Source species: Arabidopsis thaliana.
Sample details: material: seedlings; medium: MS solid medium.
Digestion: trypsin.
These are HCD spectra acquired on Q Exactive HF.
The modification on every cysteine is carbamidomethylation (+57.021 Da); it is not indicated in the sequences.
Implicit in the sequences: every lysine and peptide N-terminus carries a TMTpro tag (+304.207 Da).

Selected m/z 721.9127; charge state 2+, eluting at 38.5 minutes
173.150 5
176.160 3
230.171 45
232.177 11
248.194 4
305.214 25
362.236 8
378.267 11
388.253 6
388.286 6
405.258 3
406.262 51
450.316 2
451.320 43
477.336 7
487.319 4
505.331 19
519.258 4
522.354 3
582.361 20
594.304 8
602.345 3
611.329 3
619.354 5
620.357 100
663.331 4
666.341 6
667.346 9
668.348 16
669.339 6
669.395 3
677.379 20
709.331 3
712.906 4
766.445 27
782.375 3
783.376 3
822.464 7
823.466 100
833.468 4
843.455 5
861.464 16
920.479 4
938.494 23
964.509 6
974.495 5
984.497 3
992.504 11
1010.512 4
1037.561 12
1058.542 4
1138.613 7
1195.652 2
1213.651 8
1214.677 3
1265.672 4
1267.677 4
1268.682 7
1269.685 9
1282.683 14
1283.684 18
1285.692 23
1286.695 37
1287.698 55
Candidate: TVDGPSMK [very high]
PTMs: only the fixed ones
Chemical formula: C50[13C]14H109N11[15N]4O19S
Monoisotopic mass: 1441.8096 Da
Share of listed intensity explained: 58%
Bonds covered: 7 of 7
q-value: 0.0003
Neutral mass: 1441.811 Da
Stretches of unproven order: none
Marked peaks:
305.214 → intact tag
378.267 → a1+
406.262 → b1+
451.320 → y1+
477.336 → a2+
487.319 → b2-H2O+
505.331 → b2+
582.361 → y2+
602.345 → b3-H2O+
620.357 → b3+
669.395 → y3+
677.379 → b4+
712.906 → precursor-H2O++
766.445 → y4+
823.466 → y5+
833.468 → a6+
843.455 → b6-H2O+
861.464 → b6+
920.479 → y6-H2O+
938.494 → y6+
964.509 → a7+
974.495 → b7-H2O+
992.504 → b7+
1037.561 → y7+